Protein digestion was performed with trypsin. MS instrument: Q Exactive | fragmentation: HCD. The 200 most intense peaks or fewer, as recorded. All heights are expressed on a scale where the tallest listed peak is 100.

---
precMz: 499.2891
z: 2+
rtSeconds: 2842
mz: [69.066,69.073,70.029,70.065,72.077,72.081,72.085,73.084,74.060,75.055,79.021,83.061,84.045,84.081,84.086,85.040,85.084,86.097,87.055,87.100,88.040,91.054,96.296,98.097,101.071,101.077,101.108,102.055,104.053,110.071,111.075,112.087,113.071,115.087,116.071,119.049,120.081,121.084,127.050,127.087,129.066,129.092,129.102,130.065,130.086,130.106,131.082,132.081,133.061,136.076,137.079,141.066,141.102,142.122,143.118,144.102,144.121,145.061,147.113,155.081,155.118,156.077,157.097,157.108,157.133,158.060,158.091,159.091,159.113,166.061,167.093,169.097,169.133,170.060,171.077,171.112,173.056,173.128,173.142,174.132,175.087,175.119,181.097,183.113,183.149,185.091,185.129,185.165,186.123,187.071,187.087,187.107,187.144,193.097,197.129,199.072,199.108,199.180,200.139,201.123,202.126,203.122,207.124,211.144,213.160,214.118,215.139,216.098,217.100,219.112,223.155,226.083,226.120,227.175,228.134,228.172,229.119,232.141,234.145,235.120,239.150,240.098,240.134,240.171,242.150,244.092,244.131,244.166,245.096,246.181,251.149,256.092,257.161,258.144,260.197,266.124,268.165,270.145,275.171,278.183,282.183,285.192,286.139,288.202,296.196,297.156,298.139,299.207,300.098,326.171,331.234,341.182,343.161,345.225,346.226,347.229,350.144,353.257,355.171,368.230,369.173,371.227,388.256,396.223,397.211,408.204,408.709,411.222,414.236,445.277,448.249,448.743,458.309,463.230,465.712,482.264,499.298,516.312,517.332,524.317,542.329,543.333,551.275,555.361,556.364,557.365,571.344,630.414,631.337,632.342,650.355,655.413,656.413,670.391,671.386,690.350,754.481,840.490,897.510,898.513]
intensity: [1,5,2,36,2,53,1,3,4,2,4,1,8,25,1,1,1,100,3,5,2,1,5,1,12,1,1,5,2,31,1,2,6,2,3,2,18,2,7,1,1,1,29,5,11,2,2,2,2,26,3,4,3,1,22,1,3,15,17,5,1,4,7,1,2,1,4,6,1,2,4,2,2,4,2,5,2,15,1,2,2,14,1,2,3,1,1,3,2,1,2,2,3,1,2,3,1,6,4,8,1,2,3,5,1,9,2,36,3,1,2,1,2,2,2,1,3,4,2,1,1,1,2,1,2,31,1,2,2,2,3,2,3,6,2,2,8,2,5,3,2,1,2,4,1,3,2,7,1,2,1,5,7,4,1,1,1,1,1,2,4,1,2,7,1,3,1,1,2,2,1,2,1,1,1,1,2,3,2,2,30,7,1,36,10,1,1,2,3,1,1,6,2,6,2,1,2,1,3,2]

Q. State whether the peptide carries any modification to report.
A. Yes, this peptide carries carbamidomethylation on the N-terminus.

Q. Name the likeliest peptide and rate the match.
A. [Carbamidomethyl]-DAVIPGLQK 0.85; or D[Carbamidomethyl]AVIPGLQK 0.05
The site of the modification is ambiguous.

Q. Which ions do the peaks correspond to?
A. y1 147.113; y2 275.171; y3 388.256; y4 445.277; y5 542.329; y6 655.413; y7 754.481; b1 173.056; b2 244.092; b3 343.161; y1-H2O 129.102; y1-NH3 130.086; y2-H2O 257.161; y2-NH3 258.144; y3-NH3 371.227; b2-H2O 226.083; a1 145.061; a2 216.098; int. PG-CO 127.087; int. AV-CO 143.118; int. PG 155.081; int. AV 171.112; int. IP-CO 183.149; int. VI-CO 185.165; int. IP 211.144; int. VI 213.160; int. LQ 242.150; int. IPG 268.165; int. PGLQ 396.223; imm P 70.065; imm V 72.081; imm Q-NH3 84.045; imm K-NH3 84.081; imm L/I 86.097; imm D 88.040; imm Q 101.071; imm K 101.108; imm V iso1 73.084; imm K-NH3 iso1 85.084; imm L/I iso1 87.100; y1-H2O iso1 130.106; int. AV-CO iso1 144.121; a2 iso1 217.100; b2 iso1 245.096; y5 iso1 543.333; y6 iso1 656.413

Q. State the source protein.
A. Protein YihD (yihD, P0ADQ1), residues 62 to 70.

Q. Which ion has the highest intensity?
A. The peak at m/z 86.097 comes from imm L/I, that is, the immonium ion of leucine or isoleucine.

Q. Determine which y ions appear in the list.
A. y1, y2, y3, y4, y5, y6 and y7.